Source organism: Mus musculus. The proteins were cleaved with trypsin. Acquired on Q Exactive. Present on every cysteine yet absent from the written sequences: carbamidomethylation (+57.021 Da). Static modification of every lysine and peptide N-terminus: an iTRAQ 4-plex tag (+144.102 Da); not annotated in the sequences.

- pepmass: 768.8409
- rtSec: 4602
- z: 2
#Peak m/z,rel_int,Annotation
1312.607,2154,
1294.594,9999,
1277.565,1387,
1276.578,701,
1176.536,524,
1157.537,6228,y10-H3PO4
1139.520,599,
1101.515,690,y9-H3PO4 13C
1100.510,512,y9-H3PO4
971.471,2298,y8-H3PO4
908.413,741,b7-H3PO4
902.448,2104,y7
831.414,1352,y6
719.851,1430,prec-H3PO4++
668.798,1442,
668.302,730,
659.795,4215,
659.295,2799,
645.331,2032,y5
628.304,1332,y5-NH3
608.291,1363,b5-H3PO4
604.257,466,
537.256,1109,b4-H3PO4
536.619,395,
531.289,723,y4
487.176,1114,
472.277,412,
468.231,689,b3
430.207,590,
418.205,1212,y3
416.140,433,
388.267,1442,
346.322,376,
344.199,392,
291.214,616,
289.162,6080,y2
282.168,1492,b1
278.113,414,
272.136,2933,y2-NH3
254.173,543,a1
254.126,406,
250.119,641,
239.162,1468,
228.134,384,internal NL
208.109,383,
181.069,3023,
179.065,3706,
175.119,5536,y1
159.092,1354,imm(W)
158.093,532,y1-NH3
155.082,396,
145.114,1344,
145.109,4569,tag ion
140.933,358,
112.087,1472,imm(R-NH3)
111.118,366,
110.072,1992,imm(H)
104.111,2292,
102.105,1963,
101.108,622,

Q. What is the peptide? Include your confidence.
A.
1. HGES[Phospho]AWNLENR [99%]

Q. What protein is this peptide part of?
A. Phosphoglycerate mutase 1 (Pgam1, Q9DBJ1), residues 11 to 21.

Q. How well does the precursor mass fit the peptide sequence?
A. The theoretical value, m/z 768.8393, yields a relative error of +2.1 ppm.

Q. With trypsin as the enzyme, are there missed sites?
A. No missed cleavages.

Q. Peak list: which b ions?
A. b1 and b3.